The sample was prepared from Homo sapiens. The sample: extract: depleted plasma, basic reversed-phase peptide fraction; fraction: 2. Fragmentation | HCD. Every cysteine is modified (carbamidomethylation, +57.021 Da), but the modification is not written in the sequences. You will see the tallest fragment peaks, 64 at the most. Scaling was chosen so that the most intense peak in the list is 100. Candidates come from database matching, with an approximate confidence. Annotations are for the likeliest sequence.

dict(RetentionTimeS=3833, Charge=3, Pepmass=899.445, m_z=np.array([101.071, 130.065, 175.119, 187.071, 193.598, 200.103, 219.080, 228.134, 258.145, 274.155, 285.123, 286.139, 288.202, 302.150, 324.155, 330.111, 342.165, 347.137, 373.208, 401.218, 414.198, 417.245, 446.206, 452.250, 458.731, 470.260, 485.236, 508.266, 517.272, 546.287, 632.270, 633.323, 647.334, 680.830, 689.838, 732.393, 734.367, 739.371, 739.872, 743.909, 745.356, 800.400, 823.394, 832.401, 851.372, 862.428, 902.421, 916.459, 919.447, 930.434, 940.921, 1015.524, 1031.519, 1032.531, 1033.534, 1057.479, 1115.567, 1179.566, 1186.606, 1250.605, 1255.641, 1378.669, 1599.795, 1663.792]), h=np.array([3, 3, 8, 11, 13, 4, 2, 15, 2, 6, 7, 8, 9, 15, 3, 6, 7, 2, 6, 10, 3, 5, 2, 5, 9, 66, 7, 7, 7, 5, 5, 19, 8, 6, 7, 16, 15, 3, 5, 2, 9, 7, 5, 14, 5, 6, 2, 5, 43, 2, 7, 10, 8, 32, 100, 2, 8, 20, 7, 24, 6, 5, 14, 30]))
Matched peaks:
- b8, 1033.53
- y8, 919.45
- y9, 1032.53
- y15, 1663.79
- y11, 1250.61
- y10, 1179.57
- internal VQ, 228.13
- y6, 734.37
- y15++, 832.40
- y15-CH4SO, 1599.80
- internal GE, 187.07
- b8-H2O, 1015.52
- y2, 288.20
- internal GEV, 286.14
- y1, 175.12
- y10-CH4SO, 1115.57
- y5, 647.33
- y11-CH4SO, 1186.61
- b8-H2O++, 508.27
- y15-CH4SO++, 800.40
- b8++, 517.27
- y12++, 689.84
- y7, 862.43
- y12-H2O++, 680.83
- y12, 1378.67
- y4, 546.29
- y15-H2O++, 823.39
- y3, 417.25
- internal QA, 200.10
- imm Q, 101.07
- y13++, 739.37
- internal GEVQ, 414.20
- internal QAM[+15.9949], 347.14
- internal VQAM[+15.9949], 446.21
- internal AM[+15.9949], 219.08
- y8-NH3, 902.42
Best match: CGRLVQYRGEVQAM[+15.9949]LGQSTEELR, probability 99%
Modifications: oxidation on M14 | Elemental formula: C111H186N36O38S2 | Theoretical neutral mass: 2695.3170 Da | Source protein: Apolipoprotein E (APOE, P02649) | Taxon: Homo sapiens | Residues whose order the peaks leave open: C1-R8, G9-E10